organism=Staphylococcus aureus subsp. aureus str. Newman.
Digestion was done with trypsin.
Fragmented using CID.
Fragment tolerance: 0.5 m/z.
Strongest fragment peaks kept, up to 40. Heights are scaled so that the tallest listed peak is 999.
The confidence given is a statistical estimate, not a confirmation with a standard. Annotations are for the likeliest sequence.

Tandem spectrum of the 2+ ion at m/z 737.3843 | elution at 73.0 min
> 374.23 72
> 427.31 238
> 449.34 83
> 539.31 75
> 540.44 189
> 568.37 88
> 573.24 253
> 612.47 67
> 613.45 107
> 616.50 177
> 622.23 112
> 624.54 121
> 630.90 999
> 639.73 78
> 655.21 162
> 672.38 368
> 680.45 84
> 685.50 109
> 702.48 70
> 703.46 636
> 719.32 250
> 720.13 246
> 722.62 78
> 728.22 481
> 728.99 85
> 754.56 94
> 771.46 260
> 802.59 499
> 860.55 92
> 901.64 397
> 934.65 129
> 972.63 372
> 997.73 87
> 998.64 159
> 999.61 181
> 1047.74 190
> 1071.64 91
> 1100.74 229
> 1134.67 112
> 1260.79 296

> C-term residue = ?
Lysine, symbol K.

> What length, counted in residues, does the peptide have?
Residue count: 13.

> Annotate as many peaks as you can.
b3: 374.23
y4: 427.31
y5: 540.44
b5: 573.24
y11^2: 630.90
b6: 672.38
y12^2: 680.45
y6-H2O: 685.50
y6: 703.46
prec-H2O^2: 728.22
b7-NH3: 754.56
b7: 771.46
y7: 802.59
y8: 901.64
b8: 934.65
y9: 972.63
b9: 1047.74
y10: 1100.74
b10: 1134.67
y11: 1260.79

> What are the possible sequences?
NVC(cam)QAVVYISGQK(+8) [0.99]

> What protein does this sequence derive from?
2-dehydropantoate 2-reductase (panE, A0A0H3KJ19), residues 108 to 120.

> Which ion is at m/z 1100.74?
mz=1100.74; ion=y10; description=the last 10 residues (QAVVYISGQK), charge 1+